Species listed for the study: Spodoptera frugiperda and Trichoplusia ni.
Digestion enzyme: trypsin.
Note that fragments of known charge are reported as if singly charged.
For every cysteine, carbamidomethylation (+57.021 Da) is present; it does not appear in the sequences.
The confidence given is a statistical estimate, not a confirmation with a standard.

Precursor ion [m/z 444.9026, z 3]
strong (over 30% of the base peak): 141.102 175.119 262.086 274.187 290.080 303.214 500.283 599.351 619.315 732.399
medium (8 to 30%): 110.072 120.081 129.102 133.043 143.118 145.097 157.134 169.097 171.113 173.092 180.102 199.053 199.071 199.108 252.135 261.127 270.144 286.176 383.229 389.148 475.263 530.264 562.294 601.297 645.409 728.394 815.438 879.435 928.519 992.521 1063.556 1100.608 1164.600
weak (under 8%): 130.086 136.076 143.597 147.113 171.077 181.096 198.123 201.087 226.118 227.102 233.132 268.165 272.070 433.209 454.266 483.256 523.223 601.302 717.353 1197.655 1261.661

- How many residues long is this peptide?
  13 residues in total.

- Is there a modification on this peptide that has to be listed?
  Yes, it is modified: oxidation on M6.

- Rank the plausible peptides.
  APTALM[Oxidation]LGSGDKR
Confidence in the match: 99%
Competing matches: -

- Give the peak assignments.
  175.119 y1, 303.214 y2, 475.263 y4, 562.294 y5, 619.315 y6, 732.399 y7, 879.435 y8, 992.521 y9, 1063.556 y10, 1164.600 y11, 1261.661 y12, 169.097 b2, 270.144 b3, 454.266 b5, 601.302 b6, 143.597 y2-NH3^2+, 815.438 y8-CH4SO, 928.519 y9-CH4SO, 1100.608 y11-CH4SO, 1197.655 y12-CH4SO, 252.135 b3-H2O, 141.102 a2, 268.165 int. TAL-H2O, 286.176 int. TAL, 383.229 int. PTAL, 433.209 int. TALM[Oxidation], 530.264 int. PTALM[Oxidation]

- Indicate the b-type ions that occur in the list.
  b2, b3, b5 and b6.

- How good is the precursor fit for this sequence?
  The m/z calculates to 444.9029, so the error is -0.6 ppm.

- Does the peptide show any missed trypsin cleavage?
  Missed sites: 1, after K12.

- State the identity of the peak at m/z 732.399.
  What appears at m/z 732.399 is y7, namely the last 7 residues (LGSGDKR), charge 1+.